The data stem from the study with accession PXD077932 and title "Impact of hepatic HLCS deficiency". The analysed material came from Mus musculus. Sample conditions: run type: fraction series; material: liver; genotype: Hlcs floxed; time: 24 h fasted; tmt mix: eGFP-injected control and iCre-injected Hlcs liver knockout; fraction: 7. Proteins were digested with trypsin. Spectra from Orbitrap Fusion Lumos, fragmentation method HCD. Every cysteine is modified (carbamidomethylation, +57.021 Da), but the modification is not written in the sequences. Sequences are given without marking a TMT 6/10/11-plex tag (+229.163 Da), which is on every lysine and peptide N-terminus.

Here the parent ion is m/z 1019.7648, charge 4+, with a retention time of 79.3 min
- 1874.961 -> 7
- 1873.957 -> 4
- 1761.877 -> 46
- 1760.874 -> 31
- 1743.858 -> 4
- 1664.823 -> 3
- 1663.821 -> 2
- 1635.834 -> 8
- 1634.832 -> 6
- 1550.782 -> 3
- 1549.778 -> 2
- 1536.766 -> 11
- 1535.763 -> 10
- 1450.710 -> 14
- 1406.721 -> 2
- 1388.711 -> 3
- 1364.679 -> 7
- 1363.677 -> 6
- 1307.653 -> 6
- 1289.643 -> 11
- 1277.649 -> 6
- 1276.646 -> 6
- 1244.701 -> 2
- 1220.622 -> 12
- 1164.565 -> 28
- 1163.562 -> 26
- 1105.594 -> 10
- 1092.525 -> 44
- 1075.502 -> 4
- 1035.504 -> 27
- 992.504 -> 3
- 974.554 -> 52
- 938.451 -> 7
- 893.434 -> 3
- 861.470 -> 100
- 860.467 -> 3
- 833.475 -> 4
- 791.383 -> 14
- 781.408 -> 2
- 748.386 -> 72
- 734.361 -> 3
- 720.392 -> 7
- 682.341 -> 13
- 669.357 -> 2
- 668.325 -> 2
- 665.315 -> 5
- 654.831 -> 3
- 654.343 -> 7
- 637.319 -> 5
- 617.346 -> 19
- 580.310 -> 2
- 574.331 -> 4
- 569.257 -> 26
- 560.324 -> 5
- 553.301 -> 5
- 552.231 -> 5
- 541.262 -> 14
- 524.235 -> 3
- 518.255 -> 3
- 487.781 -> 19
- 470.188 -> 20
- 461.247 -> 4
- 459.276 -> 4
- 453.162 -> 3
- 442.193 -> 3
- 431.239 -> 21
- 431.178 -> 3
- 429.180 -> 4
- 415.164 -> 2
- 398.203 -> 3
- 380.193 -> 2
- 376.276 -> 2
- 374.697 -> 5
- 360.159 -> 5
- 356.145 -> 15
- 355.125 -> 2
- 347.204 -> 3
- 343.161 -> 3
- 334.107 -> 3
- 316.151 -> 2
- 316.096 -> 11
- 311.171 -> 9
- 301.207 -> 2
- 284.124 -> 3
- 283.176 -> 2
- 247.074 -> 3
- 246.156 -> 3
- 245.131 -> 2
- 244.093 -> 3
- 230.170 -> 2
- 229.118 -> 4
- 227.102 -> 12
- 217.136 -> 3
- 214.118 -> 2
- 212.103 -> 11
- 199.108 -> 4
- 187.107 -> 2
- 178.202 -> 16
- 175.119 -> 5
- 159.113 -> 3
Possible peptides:
1) ASATGMIIMDSVEVPEENVLPNVSSLAGPFGCLNTAR: firm, 99%
PTMs: only the fixed ones
Error: +0.8 ppm
Backbone bonds with an ion: 31 of 36
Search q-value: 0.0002
Protein: Glutaryl-CoA dehydrogenase, mitochondrial (Gcdh, Q60759)
Measured neutral mass: 4075.030 Da
Order not fixed by the main ion series: S2-A3, P15-V19
Fragment ions: 175.119 -> y1+; 246.156 -> y2+; 347.204 -> y3+; 461.247 -> y4+; 574.331 -> y5+; 734.361 -> y6+; 791.383 -> y7+; 938.451 -> y8+; 1035.504 -> y9+; 518.255 -> y9++; 1092.525 -> y10+; 1163.562 -> y11+; 1276.646 -> y12+; 1363.677 -> y13+; 682.341 -> y13++; 1450.710 -> y14+; 1549.778 -> y15+; 1663.821 -> y16+; 1760.874 -> y17+; 1873.957 -> y18+; 1664.823 -> y31++; 301.207 -> b1+; 459.276 -> b3+; 560.324 -> b4+; 617.346 -> b5+; 748.386 -> b6+; 861.470 -> b7+; 974.554 -> b8+; 1105.594 -> b9+; 1220.622 -> b10+; 1307.653 -> b11+; 1406.721 -> b12+; 1535.763 -> b13+; 1634.832 -> b14+; 1075.502 -> y10-NH3+; 1743.858 -> y17-NH3+; 1164.565 -> y22-NH3++; 1289.643 -> b11-H2O+; 1388.711 -> b12-H2O+; 720.392 -> a6+; 833.475 -> a7+; 159.113 -> int SV-CO; 187.107 -> int SV; 199.108 -> int PE-CO; 212.103 -> int PN; 214.118 -> int NV; 217.136 -> int MI-CO; 227.102 -> int PE; 229.118 -> int VE; 244.093 -> int EN; 245.131 -> int MI; 247.074 -> int MD; 311.171 -> int PNV; 316.096 -> int MDS-H2O; 316.151 -> int SVE; 334.107 -> int MDS; 343.161 -> int ENV; 356.145 -> int PEE; 360.159 -> int IMD; 398.203 -> int PNVS; 431.178 -> int DSVE; 470.188 -> int PEEN; 569.257 -> int PEENV; 230.170 -> cleaved tag; 1277.649 -> y12+ M+1; 1364.679 -> y13+ M+1; 1536.766 -> b13+ M+1; 1550.782 -> y15+ M+1; 1635.834 -> b14+ M+1; 1761.877 -> y17+ M+1; 1874.961 -> y18+ M+1